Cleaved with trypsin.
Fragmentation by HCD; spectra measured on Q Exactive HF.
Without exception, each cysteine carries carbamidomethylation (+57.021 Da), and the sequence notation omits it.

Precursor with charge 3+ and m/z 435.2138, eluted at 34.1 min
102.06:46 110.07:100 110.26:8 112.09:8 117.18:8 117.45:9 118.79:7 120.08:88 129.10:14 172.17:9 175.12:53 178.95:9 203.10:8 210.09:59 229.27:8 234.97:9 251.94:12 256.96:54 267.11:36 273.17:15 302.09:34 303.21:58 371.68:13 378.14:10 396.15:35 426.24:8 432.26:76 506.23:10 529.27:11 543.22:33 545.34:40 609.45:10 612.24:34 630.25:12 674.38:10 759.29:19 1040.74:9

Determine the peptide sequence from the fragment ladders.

The uncharged mass of the precursor at m/z 435.2138 (3+) is 1302.620 Da.

y-ion ladder, read starting at the C-terminus, from H2O plus a proton (19.018):
y1 175.12: +156.10 = R
y2 303.21: +128.09 = K
y3 432.26: +129.05 = E
y4 545.34: +113.08 = L/I
y5 674.38: +129.04 = E
From the final y ion to the full peptide (MH+): 629.25 = an open gap

The b series is read from the N-terminus and starts from a proton (1.007):
b2 267.11: +266.10 = possibly E + H
b3 396.15: +129.04 = E
b4 543.22: +147.07 = F
b5 630.25: +87.03 = S
b6 759.29: +129.04 = E

These singly charged ions give only part of the sequence: [266.10]EFSELEKR. Read L as L or I.

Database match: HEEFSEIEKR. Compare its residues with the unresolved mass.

The gap of 266.10 is HE, calculated 266.102.
Total: 1302.620 Da calculated, 1302.620 Da from the precursor.

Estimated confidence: 99%
Labelled peaks:
mz,ion
102.06,imm. E
110.07,imm. H
120.08,imm. F
175.12,y1
267.11,b2
273.17,y4^2
303.21,y2
378.14,b3-H2O
396.15,b3
432.26,y3
543.22,b4
545.34,y4
612.24,b5-H2O
630.25,b5
674.38,y5
759.29,b6